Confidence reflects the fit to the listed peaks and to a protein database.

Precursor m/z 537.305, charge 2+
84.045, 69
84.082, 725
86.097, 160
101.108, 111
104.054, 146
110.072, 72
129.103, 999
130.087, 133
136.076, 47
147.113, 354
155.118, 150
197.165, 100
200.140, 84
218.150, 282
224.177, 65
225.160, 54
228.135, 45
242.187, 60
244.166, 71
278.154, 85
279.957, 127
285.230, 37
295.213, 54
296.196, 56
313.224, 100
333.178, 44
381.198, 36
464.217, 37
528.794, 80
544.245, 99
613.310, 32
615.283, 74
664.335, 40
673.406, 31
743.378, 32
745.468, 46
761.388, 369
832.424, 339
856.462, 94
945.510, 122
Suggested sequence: KLAPSLMDAK
Conf.: almost certain
Competing matches: none
Mods: none; Formula: C47H84N12O14S; Matched intensity: 85%; Bonds covered: 8 of 9; Species: Mus musculus; Measured neutral mass: 1072.595 Da
Identified fragments:
imm K-NH3 84.082
imm L/I 86.097
a1 101.108
imm M 104.054
y1-H2O 129.103
y1-NH3 130.087
y1 147.113
y2-H2O 200.140
y2 218.150
b2-H2O 224.177
b2-NH3 225.160
b2 242.187
a3 285.230
b3-H2O 295.213
b3-NH3 296.196
b3 313.224
y3 333.178
y7 2+ 381.198
y4 464.217
precursor-NH3 2+ 528.794
PSLMD internal 544.245
PSLMDA internal 615.283
y6 664.335
y7-H2O 743.378
y7 761.388
y8 832.424
b8 856.462
y9 945.510

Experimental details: The sample was taken from Mus musculus. Experimental condition: material: primary hepatocytes; genotype: liver-specific Cluh knockout. The sample was digested using trypsin. Spectra were recorded on Q Exactive using HCD fragmentation.